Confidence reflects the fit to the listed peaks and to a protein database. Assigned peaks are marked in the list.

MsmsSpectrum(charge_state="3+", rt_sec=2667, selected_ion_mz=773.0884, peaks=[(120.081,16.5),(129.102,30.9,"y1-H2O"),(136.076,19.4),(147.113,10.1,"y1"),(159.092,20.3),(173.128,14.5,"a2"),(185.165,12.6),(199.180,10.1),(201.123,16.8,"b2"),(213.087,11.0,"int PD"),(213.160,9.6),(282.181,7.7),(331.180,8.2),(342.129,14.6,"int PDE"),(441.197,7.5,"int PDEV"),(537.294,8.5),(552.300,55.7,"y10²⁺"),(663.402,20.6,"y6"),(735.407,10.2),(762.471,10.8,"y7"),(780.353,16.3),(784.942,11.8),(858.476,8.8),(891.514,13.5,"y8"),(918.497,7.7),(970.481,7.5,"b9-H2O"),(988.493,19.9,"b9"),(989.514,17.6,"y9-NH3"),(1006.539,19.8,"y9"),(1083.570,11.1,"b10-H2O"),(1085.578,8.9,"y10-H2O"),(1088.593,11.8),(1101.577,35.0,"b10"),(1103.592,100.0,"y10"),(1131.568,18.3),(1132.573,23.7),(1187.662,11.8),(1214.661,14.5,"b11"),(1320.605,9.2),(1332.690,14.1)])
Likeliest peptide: LSLDNTKDTLLPDEVSTLSKK, fairly confident, 90%
PTMs: none
Molecular formula: C100H173N25O37
Monoisotopic mass: 2316.2424 Da
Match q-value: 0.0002
Protein match: Reticulon-4 (RTN4, Q9NQC3)
Protein positions: 805-825
Organism: Homo sapiens
Order not shown by the fragments: L1-S2, L3-T9, S16-K20

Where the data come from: The analysed material came from Homo sapiens. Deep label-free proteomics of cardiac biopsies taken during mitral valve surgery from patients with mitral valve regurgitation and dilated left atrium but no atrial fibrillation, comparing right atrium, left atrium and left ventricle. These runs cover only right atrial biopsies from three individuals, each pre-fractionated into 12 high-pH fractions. Recorded for this sample: material: right atrium biopsy; clinical group: mitral valve regurgitation; fraction: 7. Digestion of the proteins employed trypsin. Tandem mass spectra were obtained on Q Exactive by means of HCD fragmentation.